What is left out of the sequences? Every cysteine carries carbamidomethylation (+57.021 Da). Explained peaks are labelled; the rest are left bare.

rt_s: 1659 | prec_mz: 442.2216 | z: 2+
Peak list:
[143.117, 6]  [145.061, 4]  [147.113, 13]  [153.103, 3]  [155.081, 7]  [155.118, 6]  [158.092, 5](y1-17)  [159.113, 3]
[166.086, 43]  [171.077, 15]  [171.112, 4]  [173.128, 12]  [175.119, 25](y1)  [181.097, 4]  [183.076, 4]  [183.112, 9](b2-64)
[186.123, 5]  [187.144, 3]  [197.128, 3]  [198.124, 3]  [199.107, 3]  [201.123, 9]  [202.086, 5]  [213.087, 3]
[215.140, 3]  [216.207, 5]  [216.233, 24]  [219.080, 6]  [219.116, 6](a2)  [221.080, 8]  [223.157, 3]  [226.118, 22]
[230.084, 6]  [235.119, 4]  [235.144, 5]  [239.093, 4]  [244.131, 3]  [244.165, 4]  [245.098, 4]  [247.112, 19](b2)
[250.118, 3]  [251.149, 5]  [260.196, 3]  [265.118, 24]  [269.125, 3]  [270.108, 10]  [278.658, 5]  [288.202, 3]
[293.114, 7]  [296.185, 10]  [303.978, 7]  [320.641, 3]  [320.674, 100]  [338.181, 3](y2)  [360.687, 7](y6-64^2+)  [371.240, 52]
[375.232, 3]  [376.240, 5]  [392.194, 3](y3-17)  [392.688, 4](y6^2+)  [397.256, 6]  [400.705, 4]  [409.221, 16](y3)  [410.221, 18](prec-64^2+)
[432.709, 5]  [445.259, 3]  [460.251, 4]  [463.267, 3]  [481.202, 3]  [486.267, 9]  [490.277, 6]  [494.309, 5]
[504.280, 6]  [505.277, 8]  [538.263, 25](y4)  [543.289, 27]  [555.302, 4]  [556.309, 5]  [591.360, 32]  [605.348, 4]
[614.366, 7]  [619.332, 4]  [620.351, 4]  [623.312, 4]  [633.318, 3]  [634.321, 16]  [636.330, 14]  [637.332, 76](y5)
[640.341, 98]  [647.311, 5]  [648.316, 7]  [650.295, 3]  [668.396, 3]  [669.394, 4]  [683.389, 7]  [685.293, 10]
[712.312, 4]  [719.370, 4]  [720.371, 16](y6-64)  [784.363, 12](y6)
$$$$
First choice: VM[+15.9949]VEAYR
Confidence: 0.99
Modifications: oxidation on M2; Precursor mass error: +1.9 ppm; Explained intensity: 23%; Cleavages seen: 6 of 6; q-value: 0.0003; Precursor neutral mass: 882.429 Da

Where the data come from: Derived from Bos taurus. Proteolysis: trypsin. Mass spectrometer Q Exactive, fragmentation HCD.